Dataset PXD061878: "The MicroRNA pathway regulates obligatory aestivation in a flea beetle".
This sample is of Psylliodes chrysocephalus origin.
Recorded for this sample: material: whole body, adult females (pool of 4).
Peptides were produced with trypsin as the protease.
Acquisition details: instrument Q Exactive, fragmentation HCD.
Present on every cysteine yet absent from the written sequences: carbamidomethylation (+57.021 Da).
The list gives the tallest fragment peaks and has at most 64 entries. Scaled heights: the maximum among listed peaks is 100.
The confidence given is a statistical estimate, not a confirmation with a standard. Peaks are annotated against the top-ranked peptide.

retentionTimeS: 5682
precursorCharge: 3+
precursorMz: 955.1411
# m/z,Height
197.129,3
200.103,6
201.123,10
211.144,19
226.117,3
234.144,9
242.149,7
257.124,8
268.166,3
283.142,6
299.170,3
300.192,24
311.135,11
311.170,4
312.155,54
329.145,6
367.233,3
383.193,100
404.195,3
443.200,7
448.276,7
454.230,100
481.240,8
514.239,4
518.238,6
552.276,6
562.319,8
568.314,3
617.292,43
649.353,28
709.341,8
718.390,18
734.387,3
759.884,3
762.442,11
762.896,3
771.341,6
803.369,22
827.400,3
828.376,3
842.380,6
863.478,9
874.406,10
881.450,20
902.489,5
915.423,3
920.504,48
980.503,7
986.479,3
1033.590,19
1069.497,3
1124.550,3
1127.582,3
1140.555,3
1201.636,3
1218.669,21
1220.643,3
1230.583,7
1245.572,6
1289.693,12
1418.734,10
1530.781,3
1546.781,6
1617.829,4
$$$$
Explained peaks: {"y2": 234.144, "int(AGQ)": 257.124, "int(GQL)": 299.170, "int(AQE-H2O)": 311.135, "int(AQE)": 329.145, "int(WAGQ)": 443.200, "y4": 448.276, "int(QWAQ)": 514.239, "y5": 562.319, "y6": 649.353, "y7": 762.442, "y8": 863.478, "y9-H2O": 902.489, "b9-NH3": 915.423, "y9": 920.504, "y19-NH3 2+": 986.479, "y10": 1033.590, "y12-NH3": 1201.636, "y12": 1218.669, "y13": 1289.693, "y14": 1418.734, "y15": 1546.781, "y16": 1617.829}
Proposed sequence: AIQAAYWAGQWAQEAGQLGTISNTLSK [90%]
Mods: none
Error: -10.0 ppm
Backbone bonds with an ion: 13 of 26
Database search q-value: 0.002
Protein: Glycoside hydrolase family protein 48 (PSYICH_LOCUS14187, A0A9P0DCZ3)
Protein positions: 247-273
Organism: Psylliodes chrysocephalus
Measured neutral mass: 2862.401 Da
Order not fixed by the main ion series: A1-W11, G16-Q17, T24-L25, S26-K27